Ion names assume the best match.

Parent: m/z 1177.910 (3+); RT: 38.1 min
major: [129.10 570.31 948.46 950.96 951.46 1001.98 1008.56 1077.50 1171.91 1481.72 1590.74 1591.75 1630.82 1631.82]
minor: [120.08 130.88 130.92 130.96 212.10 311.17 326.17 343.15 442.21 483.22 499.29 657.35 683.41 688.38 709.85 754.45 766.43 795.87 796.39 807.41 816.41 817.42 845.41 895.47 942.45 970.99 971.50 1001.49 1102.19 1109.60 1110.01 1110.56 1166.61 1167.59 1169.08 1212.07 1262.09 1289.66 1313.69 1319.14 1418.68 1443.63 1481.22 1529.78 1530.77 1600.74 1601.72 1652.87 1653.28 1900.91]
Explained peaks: 951.46 = y17++ iso1, 950.96 = y17++, 570.31 = b6, 1481.72 = y27++ iso1, 1077.50 = y9, 129.10 = y1-H2O, 1171.91 = p-NH3+++, 1631.82 = b16 iso1, 948.46 = y8, 1591.75 = y14 iso1, 1590.74 = y14, 1008.56 = b10, 1630.82 = b16, 1001.98 = y18++ iso1, 709.85 = y12++, 212.10 = PN internal, 817.42 = y7, 1481.22 = y27++, 971.50 = b19++ iso1, 895.47 = b9, 688.38 = y6, 942.45 = y17-NH3++, 1109.60 = b11, 1001.49 = y18++, 1900.91 = y17, 1313.69 = b13, 1289.66 = y11, 311.17 = PNV internal, 120.08 = imm F, 1166.61 = b12, 795.87 = y14++, 766.43 = b8, 1169.08 = b23-H2O++, 1530.77 = b15 iso1, 657.35 = b13++, 1262.09 = y23++, 1529.78 = b15, 845.41 = y15++, 970.99 = b19++, 807.41 = b16-NH3++, 343.15 = GPGM internal, 1418.68 = y12, 326.17 = PVE internal, 483.22 = PNVGD internal
Suggested sequence: KVGPGMPVEITGFSETPNVGDELVEMENERAAK picked at isotope +1 0.70; or KVGPGMPVEITGFSETPN(+0.98)VGDELVEMENERAAK 0.10
Precursor neutral mass: 3530.708 Da (M+1 peak)

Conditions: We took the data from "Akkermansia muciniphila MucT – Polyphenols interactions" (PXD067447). The sample was obtained from Akkermansia muciniphila ATCC BAA-835. Sample details: strain: MucT (ATCC BAA-835); material: cells; medium: basal medium; treatment: vehicle control; time: 12 h. The peptides result from digestion with trypsin. The instrument was Orbitrap Exploris 480, and the fragmentation method was HCD.